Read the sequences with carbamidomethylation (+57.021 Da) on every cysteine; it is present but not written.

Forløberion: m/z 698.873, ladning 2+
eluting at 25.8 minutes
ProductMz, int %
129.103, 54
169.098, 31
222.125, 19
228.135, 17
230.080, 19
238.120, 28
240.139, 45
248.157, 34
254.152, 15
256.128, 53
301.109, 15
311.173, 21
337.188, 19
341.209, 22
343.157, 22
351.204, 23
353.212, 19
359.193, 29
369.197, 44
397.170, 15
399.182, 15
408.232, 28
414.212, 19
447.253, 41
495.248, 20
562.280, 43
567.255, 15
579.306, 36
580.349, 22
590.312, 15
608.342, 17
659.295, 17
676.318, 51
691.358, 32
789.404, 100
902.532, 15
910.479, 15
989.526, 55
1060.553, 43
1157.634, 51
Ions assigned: 248.157 (y2 +TK) | 447.253 (y4 +AQ) | 562.280 (y5 +D) | 676.318 (y6 +N) | 789.404 (y7 +L) | 989.526 (y9 +SI) | 1060.553 (y10 +A) | 1157.634 (y11 +P) | 579.306 (y11++) | 240.139 (b2 +(pyro)-QK) | 337.188 (b3 +P) | 408.232 (b4 +A) | 495.248 (b5 +S) | 608.342 (b6 +I) | 129.103 (y1-H2O) | 359.193 (y3-NH3) | 659.295 (y6-NH3) | 222.125 (b2-H2O) | 256.128 (int PAS) | 343.157 (int LND)
Match: (pyro)-QKPASILNDAQTK [99%]
Modified residues: cyclisation to pyroglutamate on the N-terminus | Chemical formula: C60H101N17O21 | Explained intensity: 65% | Backbone bonds with an ion: 9 of 12 | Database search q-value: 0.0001 | Taxon: Oryctolagus cuniculus | Observed mass: 1395.731 Da | Order not shown by the fragments: Q1-K2, A10-Q11, T12-K13

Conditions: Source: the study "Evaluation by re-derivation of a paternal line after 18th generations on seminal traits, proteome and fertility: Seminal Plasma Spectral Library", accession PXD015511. Sample origin: Oryctolagus cuniculus. Proteins were cut into peptides with trypsin. Source instrument: TripleTOF 5600.